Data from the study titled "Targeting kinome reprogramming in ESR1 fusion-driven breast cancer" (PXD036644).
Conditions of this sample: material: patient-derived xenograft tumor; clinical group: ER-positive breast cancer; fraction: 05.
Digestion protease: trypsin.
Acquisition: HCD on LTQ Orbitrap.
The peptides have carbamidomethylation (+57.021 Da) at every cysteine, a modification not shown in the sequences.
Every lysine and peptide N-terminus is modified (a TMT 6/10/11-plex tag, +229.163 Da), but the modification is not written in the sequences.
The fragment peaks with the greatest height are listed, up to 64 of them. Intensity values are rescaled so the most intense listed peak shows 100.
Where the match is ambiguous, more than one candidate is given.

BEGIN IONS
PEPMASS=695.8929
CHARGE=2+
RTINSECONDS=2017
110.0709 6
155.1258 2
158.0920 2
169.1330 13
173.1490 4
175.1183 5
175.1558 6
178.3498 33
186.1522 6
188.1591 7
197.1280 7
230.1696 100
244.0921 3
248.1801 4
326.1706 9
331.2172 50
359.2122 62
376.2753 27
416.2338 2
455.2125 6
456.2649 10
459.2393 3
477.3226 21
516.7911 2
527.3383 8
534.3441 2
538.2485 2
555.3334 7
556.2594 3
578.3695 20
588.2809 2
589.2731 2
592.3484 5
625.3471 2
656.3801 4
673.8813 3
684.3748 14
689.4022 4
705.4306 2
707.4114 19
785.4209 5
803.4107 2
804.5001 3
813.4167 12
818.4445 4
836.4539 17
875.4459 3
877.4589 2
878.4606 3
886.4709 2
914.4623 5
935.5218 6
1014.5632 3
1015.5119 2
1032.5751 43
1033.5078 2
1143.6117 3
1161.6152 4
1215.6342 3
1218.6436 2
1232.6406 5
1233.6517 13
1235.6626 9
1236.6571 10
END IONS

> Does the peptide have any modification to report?
No, none to report.

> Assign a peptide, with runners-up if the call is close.
1. EPVEETTK (confidence 99%)

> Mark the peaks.
169.13 is int(PV-CO); 197.13 is int(PV); 230.17 is cleaved tag; 326.17 is int(PVE); 331.22 is a1+; 359.21 is b1+; 376.28 is y1+; 455.21 is int(PVEE); 456.26 is b2+; 477.32 is y2+; 516.79 is y7++; 527.34 is a3+; 555.33 is b3+; 556.26 is int(PVEET); 578.37 is y3+; 656.38 is a4+; 684.37 is b4+; 689.40 is y4-H2O+; 707.41 is y4+; 785.42 is a5+; 813.42 is b5+; 818.44 is y5-H2O+; 836.45 is y5+; 886.47 is a6+; 914.46 is b6+; 935.52 is y6+; 1014.56 is y7-H2O+; 1015.51 is b7+; 1032.58 is y7+

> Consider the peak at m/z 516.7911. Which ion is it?
Assignment for m/z 516.7911: y7++, i.e. the last 7 residues (PVEETTK), charge 2+.

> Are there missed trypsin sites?
Missed cleavages: none.

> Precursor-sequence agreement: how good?
A theoretical m/z of 695.8951 puts the error at -3.2 ppm.

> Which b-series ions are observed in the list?
b1, b2, b3, b4, b5, b6 and b7.